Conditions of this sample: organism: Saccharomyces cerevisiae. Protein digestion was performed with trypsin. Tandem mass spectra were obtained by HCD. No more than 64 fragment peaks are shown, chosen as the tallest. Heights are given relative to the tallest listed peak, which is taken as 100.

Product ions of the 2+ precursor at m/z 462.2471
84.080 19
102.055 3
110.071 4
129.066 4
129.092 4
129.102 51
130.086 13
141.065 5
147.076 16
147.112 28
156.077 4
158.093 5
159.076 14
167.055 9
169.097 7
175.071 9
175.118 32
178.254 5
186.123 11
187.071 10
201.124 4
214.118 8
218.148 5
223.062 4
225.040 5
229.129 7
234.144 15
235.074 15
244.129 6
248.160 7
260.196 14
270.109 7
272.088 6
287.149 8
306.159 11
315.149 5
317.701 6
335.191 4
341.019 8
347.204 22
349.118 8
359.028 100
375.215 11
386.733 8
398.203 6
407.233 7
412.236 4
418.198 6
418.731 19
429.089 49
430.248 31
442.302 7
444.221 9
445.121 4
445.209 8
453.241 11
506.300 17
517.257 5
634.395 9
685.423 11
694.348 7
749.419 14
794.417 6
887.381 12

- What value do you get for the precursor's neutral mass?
  It is 922.480 Da, since (m/z − 1.00728) × 2 gives that value.

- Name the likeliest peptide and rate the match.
  SSDKVM(+15.99)LK 99%

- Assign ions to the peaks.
  immonium K-17	84.08
y1-18	129.10
y1-17	130.09
a2	147.08
y1	147.11
b2	175.07
y2	260.20
b3-18	272.09
y5(2+)	317.70
y6(2+)	375.22
y7-64(2+)	386.73
y3	407.23
y7(2+)	418.73
precursor-64(2+)	430.25
y4-64	442.30
precursor-18(2+)	453.24
y4	506.30
b5	517.26
y5	634.40
y6-64	685.42
y6	749.42